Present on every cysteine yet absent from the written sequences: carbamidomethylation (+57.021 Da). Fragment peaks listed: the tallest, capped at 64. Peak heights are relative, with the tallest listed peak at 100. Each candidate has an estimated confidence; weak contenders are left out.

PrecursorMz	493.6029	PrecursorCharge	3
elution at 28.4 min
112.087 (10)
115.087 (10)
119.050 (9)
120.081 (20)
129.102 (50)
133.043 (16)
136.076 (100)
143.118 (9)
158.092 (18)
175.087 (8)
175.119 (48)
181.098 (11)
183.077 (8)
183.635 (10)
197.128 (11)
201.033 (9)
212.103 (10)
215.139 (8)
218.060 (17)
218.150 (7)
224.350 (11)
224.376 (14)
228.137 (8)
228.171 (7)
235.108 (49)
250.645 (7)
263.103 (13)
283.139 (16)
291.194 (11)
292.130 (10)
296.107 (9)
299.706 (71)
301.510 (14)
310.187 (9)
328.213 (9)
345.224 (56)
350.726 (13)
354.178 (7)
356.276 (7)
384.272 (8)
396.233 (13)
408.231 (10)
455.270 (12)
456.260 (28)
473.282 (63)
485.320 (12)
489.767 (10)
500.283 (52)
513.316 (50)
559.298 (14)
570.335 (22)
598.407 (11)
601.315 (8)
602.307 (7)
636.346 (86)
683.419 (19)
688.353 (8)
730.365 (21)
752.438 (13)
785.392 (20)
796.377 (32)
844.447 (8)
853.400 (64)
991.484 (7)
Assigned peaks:
112.087 → imm R-NH3
133.043 → imm C(cam)
136.076 → imm Y
158.092 → y1-NH3
175.119 → y1
183.635 → b3-H2O++
218.060 → int(GC)
228.171 → int(KV)
292.130 → int(YQ)
345.224 → y3
356.276 → a3
384.272 → b3
455.270 → y4-H2O
456.260 → y4-NH3
473.282 → y4
485.320 → a4
513.316 → b4
636.346 → y5
683.419 → b6
796.377 → y6
853.400 → y7
Candidate sequences:
- RKVEIGCYQGLR (very high)
Calculated monoisotopic mass: 1477.7824 Da
Precursor error: +3.0 ppm
Bond coverage: 8 of 11
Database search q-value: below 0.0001
Species: Streptomyces peucetius
Neutral mass: 1477.787 Da
Order not fixed by the main ion series: R1-V3, G10-L11

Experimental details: organism=Streptomyces peucetius subsp. caesius. The industrial Streptomyces peucetius strain G001 was engineered with aclarubicin and rhodomycin pathway genes and a dnrS deletion to produce N,N-dimethylated anthracyclines. Label-free quantitative proteomics of the engineered strain MAG304, grown in E1 medium and harvested after 2, 3 or 4 days, was used to check whether the P450 DoxA is abundant enough. The peptides result from digestion with trypsin. Acquisition details: instrument Q Exactive HF, fragmentation HCD.